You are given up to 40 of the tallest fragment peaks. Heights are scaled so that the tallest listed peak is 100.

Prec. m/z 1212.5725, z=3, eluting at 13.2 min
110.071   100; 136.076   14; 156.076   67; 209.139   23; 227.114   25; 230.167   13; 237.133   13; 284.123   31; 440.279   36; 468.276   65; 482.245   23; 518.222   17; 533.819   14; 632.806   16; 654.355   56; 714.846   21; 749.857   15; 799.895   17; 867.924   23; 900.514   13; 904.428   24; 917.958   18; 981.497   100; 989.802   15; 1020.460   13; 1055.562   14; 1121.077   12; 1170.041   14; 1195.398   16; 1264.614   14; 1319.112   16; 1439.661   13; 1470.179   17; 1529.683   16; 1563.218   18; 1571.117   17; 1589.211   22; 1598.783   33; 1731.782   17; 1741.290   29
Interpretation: (+304.21)-YWPTEPGEYAVHVIC(+57.02)DDEDIRDSPFIAH
Confidence: fairly confident
Molecular formula: C158[13C]7H236N38[15N]2O51S
Calculated mass: 3634.6999 Da
Error: -1.2 ppm
Matched intensity: 60%
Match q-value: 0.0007
From protein: Filamin-C (FLNC, Q14315)
Protein's organism: Homo sapiens
Precursor neutral mass: 3634.696 Da
Peptide ends: one end was not made by the enzyme
Order taken from the database: P3-E5, P6-E8, Y9-H12, V13-C15, D16-D19, I20-I26
Peaks accounted for:
m/z 110.071: immonium H
m/z 136.076: immonium Y
m/z 156.076: y1
m/z 209.139: VH-CO internal
m/z 227.114: y2
m/z 237.133: VH internal
m/z 284.123: EPG internal
m/z 440.279: a1
m/z 468.276: b1
m/z 518.222: PGEYA internal
m/z 654.355: b2
m/z 867.924: b12++
m/z 981.497: b5
m/z 1055.562: y9
m/z 1264.614: b8
m/z 1319.112: y23-H2O++
m/z 1529.683: y13

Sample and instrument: Sample from Homo sapiens. Sample details: run type: fraction series; material: spinal cord tissue; extract: high-pH reversed-phase peptide fraction; fraction: 62. The digest was prepared with trypsin. The spectra come from Orbitrap Astral, and fragmentation was by HCD.